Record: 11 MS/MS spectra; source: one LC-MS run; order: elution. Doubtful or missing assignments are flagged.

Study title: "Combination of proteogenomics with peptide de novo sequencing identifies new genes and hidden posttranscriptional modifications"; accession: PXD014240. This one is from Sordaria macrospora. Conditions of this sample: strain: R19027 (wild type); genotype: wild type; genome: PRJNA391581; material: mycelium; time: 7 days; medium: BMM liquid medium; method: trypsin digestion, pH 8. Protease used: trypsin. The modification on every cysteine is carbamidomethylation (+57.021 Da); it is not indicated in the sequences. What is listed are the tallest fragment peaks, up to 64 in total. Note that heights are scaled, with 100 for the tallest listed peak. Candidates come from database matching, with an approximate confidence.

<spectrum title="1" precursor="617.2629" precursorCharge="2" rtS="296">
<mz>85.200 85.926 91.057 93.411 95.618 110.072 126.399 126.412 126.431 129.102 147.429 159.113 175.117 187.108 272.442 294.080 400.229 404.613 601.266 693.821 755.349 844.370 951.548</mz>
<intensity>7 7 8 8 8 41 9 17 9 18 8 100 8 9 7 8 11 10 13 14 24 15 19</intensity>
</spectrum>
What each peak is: no ion series assigned
Assignment: not identified
Observed mass: 1232.511 Da

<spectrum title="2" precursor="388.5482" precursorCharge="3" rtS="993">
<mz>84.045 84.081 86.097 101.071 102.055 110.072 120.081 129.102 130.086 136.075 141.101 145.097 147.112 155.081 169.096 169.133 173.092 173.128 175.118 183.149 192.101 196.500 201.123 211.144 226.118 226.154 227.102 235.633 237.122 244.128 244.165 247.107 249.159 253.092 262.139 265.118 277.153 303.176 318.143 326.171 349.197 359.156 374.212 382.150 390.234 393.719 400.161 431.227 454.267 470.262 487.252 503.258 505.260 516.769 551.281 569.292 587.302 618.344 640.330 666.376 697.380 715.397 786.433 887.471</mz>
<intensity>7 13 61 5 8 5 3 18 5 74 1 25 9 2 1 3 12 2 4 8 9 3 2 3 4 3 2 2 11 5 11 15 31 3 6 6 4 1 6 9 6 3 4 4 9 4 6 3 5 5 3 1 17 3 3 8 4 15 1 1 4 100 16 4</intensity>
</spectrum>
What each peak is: no ion series assigned
Assignment: unidentified
Observed mass: 1162.623 Da

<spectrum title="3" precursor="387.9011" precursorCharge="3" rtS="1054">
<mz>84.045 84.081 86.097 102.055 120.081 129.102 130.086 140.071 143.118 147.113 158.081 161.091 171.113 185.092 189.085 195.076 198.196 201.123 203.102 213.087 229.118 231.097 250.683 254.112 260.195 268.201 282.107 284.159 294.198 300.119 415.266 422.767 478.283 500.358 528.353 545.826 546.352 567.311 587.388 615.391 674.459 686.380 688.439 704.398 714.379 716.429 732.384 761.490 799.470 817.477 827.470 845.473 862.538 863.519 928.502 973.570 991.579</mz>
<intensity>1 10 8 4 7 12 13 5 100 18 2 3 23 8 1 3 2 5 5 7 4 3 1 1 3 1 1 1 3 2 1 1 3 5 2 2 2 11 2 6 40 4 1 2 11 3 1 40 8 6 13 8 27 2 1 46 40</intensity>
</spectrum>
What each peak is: no ion series assigned
Assignment: no peptide assigned
Observed mass: 1160.681 Da

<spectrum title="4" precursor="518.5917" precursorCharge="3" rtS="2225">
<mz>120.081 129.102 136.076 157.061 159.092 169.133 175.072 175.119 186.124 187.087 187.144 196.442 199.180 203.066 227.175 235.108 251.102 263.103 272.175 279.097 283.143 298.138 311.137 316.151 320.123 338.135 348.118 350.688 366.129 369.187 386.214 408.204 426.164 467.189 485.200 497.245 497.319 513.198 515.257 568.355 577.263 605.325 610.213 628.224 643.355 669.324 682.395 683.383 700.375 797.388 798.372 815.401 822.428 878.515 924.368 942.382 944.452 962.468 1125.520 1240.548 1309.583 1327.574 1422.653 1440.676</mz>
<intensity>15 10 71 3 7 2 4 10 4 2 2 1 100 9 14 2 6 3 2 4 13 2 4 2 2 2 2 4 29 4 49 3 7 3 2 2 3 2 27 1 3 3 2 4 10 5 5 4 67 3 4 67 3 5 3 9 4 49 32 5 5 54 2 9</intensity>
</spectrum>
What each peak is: no ion series assigned
Assignment: no confident match
Observed mass: 1552.753 Da

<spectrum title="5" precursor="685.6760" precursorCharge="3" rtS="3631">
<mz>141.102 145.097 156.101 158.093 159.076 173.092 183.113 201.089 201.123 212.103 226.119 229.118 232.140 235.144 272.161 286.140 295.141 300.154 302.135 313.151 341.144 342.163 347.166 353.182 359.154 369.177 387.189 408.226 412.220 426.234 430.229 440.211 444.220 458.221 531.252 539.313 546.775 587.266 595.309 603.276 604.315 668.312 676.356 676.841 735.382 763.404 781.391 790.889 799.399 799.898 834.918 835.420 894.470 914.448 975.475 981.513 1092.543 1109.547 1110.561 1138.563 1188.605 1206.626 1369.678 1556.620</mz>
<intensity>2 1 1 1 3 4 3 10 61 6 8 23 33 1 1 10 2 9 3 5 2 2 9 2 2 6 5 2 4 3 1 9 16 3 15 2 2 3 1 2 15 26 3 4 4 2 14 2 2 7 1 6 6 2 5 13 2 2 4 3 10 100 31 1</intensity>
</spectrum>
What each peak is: no ion series assigned
Assignment: not identified
Observed mass: 2054.006 Da

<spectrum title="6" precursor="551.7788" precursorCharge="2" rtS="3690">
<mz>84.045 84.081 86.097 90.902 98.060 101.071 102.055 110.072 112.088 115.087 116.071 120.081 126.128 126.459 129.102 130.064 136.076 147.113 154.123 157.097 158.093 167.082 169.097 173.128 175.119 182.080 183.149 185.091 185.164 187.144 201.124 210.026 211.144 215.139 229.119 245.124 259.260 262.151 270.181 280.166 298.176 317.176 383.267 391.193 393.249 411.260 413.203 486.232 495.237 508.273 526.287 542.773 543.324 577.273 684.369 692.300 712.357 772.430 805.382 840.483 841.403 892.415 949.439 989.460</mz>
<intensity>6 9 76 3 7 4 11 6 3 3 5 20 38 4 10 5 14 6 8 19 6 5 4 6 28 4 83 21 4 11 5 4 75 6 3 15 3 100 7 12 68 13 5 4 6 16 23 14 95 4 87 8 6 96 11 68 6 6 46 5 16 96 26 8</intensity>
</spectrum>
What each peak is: no ion series assigned
Assignment: no confident match
Observed mass: 1101.543 Da

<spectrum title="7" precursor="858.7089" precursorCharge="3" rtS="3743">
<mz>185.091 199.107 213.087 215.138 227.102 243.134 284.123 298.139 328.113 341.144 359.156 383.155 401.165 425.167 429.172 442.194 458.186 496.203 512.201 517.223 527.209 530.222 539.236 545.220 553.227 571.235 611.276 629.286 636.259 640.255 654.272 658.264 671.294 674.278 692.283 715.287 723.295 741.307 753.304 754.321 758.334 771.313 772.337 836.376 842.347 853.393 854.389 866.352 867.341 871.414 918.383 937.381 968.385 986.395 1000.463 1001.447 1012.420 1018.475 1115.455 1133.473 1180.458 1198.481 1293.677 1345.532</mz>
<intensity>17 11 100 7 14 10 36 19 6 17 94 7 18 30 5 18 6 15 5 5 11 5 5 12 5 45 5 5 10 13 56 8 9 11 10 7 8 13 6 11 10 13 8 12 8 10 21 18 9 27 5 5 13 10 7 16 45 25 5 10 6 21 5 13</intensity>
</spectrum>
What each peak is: no ion series assigned
Assignment: unidentified
Observed mass: 2573.105 Da

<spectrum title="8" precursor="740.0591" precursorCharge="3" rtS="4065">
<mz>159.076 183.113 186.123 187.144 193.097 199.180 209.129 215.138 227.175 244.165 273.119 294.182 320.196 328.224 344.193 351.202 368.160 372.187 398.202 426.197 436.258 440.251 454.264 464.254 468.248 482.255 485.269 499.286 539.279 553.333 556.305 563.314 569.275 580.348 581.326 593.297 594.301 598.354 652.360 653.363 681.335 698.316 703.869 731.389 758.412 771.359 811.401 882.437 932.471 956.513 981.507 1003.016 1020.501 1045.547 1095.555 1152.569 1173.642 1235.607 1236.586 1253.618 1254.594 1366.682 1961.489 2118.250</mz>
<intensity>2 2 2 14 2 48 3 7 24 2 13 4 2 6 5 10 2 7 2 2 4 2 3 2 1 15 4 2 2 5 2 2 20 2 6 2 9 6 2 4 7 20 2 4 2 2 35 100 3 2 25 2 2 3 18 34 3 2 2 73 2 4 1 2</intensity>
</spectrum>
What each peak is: no ion series assigned
Assignment: no reliable match
Observed mass: 2217.155 Da

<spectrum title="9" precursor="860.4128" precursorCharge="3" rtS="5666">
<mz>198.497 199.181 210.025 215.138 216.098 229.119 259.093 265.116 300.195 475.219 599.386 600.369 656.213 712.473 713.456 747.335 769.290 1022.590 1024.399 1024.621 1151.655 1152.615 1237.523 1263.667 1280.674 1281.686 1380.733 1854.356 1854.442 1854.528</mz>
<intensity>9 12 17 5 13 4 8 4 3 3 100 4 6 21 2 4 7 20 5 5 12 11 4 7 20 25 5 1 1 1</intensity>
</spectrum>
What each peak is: no ion series assigned
Assignment: no reliable match
Observed mass: 2578.217 Da

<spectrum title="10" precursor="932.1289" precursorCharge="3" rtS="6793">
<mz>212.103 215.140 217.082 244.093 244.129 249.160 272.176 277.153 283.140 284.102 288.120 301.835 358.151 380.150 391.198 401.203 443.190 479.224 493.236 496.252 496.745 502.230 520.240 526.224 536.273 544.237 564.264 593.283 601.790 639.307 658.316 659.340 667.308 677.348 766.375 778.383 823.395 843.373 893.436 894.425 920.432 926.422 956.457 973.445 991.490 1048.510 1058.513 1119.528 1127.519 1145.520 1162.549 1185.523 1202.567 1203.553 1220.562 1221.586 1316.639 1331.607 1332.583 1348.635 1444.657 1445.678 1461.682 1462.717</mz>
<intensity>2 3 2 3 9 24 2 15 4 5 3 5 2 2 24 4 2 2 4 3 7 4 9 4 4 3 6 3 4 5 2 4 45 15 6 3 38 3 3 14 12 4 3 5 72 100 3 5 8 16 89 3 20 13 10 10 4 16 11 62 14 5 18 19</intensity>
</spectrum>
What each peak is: no ion series assigned
Assignment: unassigned
Observed mass: 2793.365 Da

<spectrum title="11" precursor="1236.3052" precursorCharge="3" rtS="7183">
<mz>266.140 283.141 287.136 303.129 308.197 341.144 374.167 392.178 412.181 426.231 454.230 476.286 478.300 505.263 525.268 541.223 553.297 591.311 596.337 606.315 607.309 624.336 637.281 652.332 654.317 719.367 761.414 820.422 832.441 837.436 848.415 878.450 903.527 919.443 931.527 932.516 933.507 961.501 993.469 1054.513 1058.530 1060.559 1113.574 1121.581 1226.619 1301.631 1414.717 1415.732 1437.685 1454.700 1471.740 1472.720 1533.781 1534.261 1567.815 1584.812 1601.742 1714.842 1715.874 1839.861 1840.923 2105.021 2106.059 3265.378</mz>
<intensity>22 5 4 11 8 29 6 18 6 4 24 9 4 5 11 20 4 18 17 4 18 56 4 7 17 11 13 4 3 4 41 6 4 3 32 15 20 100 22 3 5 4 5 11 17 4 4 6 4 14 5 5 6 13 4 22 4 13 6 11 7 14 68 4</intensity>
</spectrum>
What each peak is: no ion series assigned
Assignment: not identified
Observed mass: 3705.894 Da